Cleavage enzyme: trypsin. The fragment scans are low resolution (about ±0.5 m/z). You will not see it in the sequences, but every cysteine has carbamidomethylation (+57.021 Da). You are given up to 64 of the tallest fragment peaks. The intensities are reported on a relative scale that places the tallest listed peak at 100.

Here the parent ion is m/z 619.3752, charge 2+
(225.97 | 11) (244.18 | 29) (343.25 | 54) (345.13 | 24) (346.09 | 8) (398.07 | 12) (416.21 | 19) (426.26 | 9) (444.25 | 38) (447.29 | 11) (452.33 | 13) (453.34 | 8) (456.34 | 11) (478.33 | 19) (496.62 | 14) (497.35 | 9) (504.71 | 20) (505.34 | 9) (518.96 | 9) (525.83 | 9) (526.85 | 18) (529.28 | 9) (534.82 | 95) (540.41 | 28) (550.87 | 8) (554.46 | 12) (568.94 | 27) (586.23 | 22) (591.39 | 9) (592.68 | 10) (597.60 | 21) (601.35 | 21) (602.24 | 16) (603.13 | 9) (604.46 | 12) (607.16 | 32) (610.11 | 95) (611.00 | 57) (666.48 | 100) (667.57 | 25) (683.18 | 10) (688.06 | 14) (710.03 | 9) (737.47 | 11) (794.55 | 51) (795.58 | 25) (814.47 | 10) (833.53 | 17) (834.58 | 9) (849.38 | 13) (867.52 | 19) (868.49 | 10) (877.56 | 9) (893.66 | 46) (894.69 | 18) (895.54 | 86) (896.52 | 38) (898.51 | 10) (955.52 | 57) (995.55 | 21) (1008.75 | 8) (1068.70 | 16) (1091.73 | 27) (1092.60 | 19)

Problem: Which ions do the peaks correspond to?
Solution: y3 343.25, b4 345.13, a5 416.21, b5-H2O 426.26, b5 444.25, y8 2+ 447.29, y4 456.34, y10 2+ 540.41, y11 2+ 568.94, p-H2O 2+ 610.11, y6 666.48, y6 isotope 667.57, y7 794.55, y7 isotope 795.58, b9-H2O 877.56, y8 893.66, y8 isotope 894.69, b9 895.54, b9 isotope 896.52, y9 1008.75, b11 1091.73, b11 isotope 1092.60

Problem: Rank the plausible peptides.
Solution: TGADVKPLLPVK - secure, 99%

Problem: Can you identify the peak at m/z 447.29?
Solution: m/z 447.29 is identified as y8 2+, representing the last 8 residues (VKPLLPVK), charge 2+.